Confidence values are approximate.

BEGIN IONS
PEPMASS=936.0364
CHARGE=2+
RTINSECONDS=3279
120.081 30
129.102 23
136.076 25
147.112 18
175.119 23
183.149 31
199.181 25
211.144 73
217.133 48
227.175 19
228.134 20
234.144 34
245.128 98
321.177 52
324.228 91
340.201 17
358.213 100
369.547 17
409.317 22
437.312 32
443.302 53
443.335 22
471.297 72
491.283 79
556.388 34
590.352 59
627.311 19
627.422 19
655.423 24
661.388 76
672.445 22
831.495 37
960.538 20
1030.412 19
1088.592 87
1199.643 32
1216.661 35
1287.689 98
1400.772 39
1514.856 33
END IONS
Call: FPLLLAQGAEGIAVGLSSK 99%
Error: +1.0 ppm | Matched intensity: 84% | Bond coverage: 14 of 18 | Neutral mass: 1870.058 Da | Order taken from the database: F1-P2, G8-A9, G11-I12, G15-L16
Assigned peaks:
m/z 120.08: imm(F)
m/z 129.10: y(1)-H2O
m/z 147.11: y(1)
m/z 183.15: internal PL-CO
m/z 199.18: internal LL-CO
m/z 211.14: internal PL
m/z 217.13: a(2)
m/z 227.18: internal LL
m/z 228.13: internal AVG
m/z 234.14: y(2)
m/z 245.13: b(2)
m/z 321.18: y(3)
m/z 324.23: internal PLL
m/z 340.20: b(3)-H2O
m/z 358.21: b(3)
m/z 437.31: internal PLLL
m/z 443.30: a(4)
m/z 471.30: b(4)
m/z 491.28: y(5)
m/z 590.35: y(6)
m/z 627.42: a(6)
m/z 655.42: b(6)
m/z 661.39: y(7)
m/z 831.50: y(9)
m/z 960.54: y(10)
m/z 1088.59: y(12)
m/z 1216.66: y(13)
m/z 1287.69: y(14)
m/z 1400.77: y(15)

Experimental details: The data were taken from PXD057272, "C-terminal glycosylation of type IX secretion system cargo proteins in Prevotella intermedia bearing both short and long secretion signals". The sample analysed here came from Prevotella intermedia ATCC 25611 = DSM 20706. Sample details: strain: ATCC 25611; medium: brain-heart infusion and tryptic soy broth with hemin, vitamin K and cysteine; time: 24 h growth. Proteins were digested with trypsin. Instrument = Orbitrap Fusion Lumos.